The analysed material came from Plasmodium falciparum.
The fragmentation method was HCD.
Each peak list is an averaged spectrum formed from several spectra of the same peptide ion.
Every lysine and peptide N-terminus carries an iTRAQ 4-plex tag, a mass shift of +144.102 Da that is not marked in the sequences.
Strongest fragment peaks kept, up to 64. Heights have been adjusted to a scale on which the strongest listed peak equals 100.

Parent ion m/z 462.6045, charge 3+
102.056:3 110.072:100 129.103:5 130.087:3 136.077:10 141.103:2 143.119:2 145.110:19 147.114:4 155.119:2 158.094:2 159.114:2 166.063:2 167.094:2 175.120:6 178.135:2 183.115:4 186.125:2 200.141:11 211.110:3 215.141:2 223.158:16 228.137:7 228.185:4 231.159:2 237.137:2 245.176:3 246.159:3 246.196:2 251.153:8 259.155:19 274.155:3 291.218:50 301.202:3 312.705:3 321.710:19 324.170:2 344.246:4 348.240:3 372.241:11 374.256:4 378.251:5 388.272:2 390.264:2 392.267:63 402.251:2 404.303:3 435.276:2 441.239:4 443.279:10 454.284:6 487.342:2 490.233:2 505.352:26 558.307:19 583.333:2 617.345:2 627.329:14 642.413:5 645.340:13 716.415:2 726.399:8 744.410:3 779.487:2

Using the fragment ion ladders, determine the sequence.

A precursor at m/z 462.6045 with charge 3+ means a neutral mass of 1384.792 Da.

Stepping through the y ions from the C-terminus, beginning from water plus a proton (19.018):
y1 291.218: +272.200 = K(+144.10)
y2 392.267: +101.049 = T
y3 505.352: +113.085 = L/I
y4 642.413: +137.061 = H
From the end of the y ladder to the whole peptide (MH+): 743.39 = an unread stretch

Series: b; read from: N-terminus; start: a proton (1.007):
b1 259.155: +258.148 = N with the terminal +144.10
b2 372.241: +113.086 = L/I
b3 443.279: +71.038 = A
b4 558.307: +115.028 = D
b5 645.340: +87.033 = S
b6 744.410: +99.070 = V

Calculated mass 1384.792 Da; matched peptide NIADSVHITK. The mass differences alone cannot distinguish L from I.

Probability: 0.99
Peaks accounted for: 110.072 imm. H | 392.267 y2+ | 291.218 y1+ | 505.352 y3+ | 558.307 b4+ | 145.110 whole tag | 259.155 b1+ | 321.710 y4++ | 223.158 HI-CO internal | 627.329 b5-H2O+ | 645.340 b5+ | 372.241 b2+ | 443.279 b3+ | 726.399 b6-H2O+ | 251.153 HI internal | 642.413 y4+ | 441.239 b7++ | 344.246 a2+ | 374.256 y2-H2O+ | 744.410 b6+ | 312.705 y4-H2O++ | 324.170 SVH internal | 487.342 y3-H2O+ | 231.159 a1+ | 716.415 a6+ | 215.141 IT internal | 237.137 VH internal | 617.345 a5+